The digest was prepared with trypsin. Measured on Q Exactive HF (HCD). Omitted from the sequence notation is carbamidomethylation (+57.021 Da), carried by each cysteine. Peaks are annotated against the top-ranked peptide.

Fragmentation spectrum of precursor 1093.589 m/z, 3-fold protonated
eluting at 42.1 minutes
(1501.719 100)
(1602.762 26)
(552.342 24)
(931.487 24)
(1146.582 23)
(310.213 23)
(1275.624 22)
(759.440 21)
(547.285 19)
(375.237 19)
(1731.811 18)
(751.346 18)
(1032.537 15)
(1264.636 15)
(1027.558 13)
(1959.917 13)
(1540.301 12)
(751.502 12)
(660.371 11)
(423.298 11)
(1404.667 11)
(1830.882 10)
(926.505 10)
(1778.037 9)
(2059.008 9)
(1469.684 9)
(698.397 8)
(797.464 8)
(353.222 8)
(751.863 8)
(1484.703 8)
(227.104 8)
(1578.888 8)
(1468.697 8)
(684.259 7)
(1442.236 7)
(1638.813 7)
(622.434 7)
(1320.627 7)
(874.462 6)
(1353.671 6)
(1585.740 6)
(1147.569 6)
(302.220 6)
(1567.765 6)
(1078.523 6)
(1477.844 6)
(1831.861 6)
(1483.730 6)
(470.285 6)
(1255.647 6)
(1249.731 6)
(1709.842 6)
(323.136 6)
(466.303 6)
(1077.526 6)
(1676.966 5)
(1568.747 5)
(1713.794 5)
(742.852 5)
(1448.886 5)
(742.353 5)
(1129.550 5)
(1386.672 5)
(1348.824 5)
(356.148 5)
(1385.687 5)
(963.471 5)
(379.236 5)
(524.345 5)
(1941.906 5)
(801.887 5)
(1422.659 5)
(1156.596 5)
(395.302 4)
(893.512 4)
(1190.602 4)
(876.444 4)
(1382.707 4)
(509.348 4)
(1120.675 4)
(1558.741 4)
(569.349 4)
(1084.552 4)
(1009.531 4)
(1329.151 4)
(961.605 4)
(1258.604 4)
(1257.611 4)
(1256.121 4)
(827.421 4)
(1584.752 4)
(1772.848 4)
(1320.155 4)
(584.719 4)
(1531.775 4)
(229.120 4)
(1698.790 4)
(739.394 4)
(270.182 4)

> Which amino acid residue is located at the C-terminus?
Arginine (R)

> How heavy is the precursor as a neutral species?
The value is 3277.745 Da, the product of (m/z − 1.00728) and 3.

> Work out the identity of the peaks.
375.24  y3 +LSR
547.29  y5 +GD
660.37  y6 +I
759.44  y7 +V
874.46  y8 +D
931.49  y9 +G
1032.54  y10 +T
1146.58  y11 +N
1275.62  y12 +E
1404.67  y13 +E
1501.72  y14 +P
1602.76  y15 +T
801.89  y15(2+)
1731.81  y16 +E
1830.88  y17 +V
1959.92  y18 +E
2059.01  y19 +V
1264.64  y23(2+)
1329.15  y24(2+) +E
1385.69  y25(2+) +L
1442.24  y26(2+) +L
1540.30  y28(2+) +PV
509.35  b5
622.43  b6 +L
961.61  b9 +EPI
1676.97  b15
1778.04  b16 +T
1129.55  y11-NH3
1257.61  y12-H2O
1258.60  y12-NH3
1386.67  y13-H2O
1484.70  y14-NH3
742.35  y14-H2O(2+)
742.85  y14-NH3(2+)
1584.75  y15-H2O
1585.74  y15-NH3
1713.79  y16-H2O
1941.91  y18-H2O
1256.12  y23-NH3(2+)
1320.16  y24-H2O(2+)
1531.78  y28-NH3(2+)
379.24  b4-NH3
227.10  EP internal
229.12  VE internal
270.18  VIG internal
310.21  PVL internal
356.15  PEE internal
423.30  PVLL internal
470.29  PIMK internal
552.34  PVLLE internal
569.35  PIMKV internal
698.40  PIMKVE internal

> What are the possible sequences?
AKPVLLEPIMKVEVETPEENTGDVIGDLSR
P(correct): 0.90

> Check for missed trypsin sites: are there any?
Yes, 1: after K11.